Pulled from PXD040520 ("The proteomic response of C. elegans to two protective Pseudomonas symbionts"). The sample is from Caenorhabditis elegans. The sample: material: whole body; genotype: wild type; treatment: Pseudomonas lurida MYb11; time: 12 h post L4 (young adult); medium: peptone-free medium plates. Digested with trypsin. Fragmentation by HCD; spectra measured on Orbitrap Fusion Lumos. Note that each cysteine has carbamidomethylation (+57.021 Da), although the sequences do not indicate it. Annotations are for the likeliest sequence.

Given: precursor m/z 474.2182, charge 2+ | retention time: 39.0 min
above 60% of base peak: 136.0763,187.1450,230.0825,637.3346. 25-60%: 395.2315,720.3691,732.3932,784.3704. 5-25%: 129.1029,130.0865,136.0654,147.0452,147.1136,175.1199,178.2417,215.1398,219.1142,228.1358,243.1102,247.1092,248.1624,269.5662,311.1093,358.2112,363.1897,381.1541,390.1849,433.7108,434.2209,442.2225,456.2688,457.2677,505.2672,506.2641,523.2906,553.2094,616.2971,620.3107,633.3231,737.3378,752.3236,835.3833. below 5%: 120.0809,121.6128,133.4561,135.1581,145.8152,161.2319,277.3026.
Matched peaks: {"147.1136": "y1+", "248.1624": "y2+", "395.2315": "y3+", "523.2906": "y4+", "637.3346": "y5+", "784.3704": "y6+", "311.1093": "b2+", "553.2094": "b4+", "129.1029": "y1-H2O+", "130.0865": "y1-NH3+", "506.2641": "y4-NH3+", "620.3107": "y5-NH3+", "720.3691": "y6-CH4SO+", "247.1092": "b2-CH4SO+", "442.2225": "p-CH4SO++", "120.0809": "F immonium", "136.0763": "Y immonium"}
Call: YM(+15.99)NQFTK [0.99]
Modified residues: oxidation on M2
Elemental formula: C42H62N10O13S
Mass error: -0.0 ppm
Share of listed intensity explained: 45%
Backbone bonds with an ion: 6 of 6
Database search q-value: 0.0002
Protein match: Proliferating cell nuclear antigen (pcn-1, O02115)
Organism: Caenorhabditis elegans
Observed mass: 946.422 Da
Stretches of unproven order: none